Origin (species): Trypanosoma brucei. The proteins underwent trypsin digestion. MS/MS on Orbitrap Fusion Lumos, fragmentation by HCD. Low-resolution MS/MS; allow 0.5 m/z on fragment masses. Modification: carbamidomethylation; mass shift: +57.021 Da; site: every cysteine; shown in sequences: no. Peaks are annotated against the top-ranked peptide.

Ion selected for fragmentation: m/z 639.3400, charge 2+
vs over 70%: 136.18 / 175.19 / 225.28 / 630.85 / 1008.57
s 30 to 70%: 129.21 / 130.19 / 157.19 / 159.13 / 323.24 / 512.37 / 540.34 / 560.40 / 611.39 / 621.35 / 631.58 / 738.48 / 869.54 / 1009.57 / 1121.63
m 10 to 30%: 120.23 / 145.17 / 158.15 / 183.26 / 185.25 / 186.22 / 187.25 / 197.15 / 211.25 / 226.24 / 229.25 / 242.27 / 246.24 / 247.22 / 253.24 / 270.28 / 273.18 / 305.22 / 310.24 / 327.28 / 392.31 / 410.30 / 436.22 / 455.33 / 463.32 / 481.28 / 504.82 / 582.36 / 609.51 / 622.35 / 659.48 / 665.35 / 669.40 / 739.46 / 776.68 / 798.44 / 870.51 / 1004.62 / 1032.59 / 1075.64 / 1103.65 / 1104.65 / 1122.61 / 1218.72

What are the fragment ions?
175.19 (y1); 246.24 (y2); 540.34 (y4); 669.40 (y5); 798.44 (y6); 1008.57 (y8); 504.82 (y8^2+); 1121.63 (y9); 270.28 (b2); 609.51 (b5); 305.22 (b5^2+); 738.48 (b6); 869.54 (b7); 1032.59 (b8); 1103.65 (b9); 157.19 (y1-H2O); 229.25 (y2-NH3); 392.31 (y3-NH3); 253.24 (b2-NH3); 463.32 (b4-NH3); 129.21 (a1); 242.27 (a2); 1004.62 (a8); 1075.64 (a9); 136.18 (immonium Y); 739.46 (b6 M+1); 870.51 (b7 M+1); 1009.57 (y8 M+1); 1122.61 (y9 M+1)

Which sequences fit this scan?
1. RIPLEEMYAR [0.99]

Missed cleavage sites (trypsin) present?
Yes, 1; the enzyme did not cut after R1.